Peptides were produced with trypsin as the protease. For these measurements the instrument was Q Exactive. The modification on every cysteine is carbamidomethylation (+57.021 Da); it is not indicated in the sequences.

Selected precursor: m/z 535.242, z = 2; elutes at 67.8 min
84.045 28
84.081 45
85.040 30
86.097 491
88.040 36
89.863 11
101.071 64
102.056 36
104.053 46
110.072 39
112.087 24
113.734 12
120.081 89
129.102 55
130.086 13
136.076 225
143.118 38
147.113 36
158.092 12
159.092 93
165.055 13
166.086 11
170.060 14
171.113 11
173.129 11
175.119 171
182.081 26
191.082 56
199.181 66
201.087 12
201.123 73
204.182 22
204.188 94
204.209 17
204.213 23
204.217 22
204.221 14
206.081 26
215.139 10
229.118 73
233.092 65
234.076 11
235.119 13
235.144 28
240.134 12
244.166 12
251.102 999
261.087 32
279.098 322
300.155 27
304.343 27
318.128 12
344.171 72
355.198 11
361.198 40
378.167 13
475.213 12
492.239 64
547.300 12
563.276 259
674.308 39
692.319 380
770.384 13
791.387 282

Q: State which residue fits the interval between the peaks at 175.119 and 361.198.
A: The gap is 186.079, which matches tryptophan (W), residue mass 186.079.

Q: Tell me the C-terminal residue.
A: That is arginine (R).

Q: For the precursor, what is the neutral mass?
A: First m/z − 1.00728, then × 2: 1068.469 Da.

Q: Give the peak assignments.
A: 84.045 E-H2O immonium; 88.040 a(1); 102.056 E immonium; 104.053 M immonium; 112.087 R-NH3 immonium; 136.076 Y immonium; 158.092 y(1)-NH3; 159.092 W immonium; 175.119 y(1); 201.087 internal-EA; 201.123 internal-VE-CO; 229.118 internal-VE; 251.102 a(2); 261.087 b(2)-H2O; 279.098 b(2); 300.155 internal-VEA; 318.128 internal-MW; 344.171 y(2)-NH3; 361.198 y(2); 378.167 b(3); 475.213 y(3)-NH3; 492.239 y(3); 563.276 y(4); 674.308 y(5)-H2O; 692.319 y(5); 791.387 y(6)

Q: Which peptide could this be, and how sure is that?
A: DYVEAMWR
Probability: 0.99
Also possible: n/a

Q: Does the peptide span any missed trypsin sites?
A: Missed sites: 0.

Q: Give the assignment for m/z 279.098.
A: The ion at m/z 279.098 is b(2), corresponding to the first 2 residues (DY), charge 1+.

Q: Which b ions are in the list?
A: b2 and b3.

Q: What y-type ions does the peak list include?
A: y1, y2, y3, y4, y5 and y6.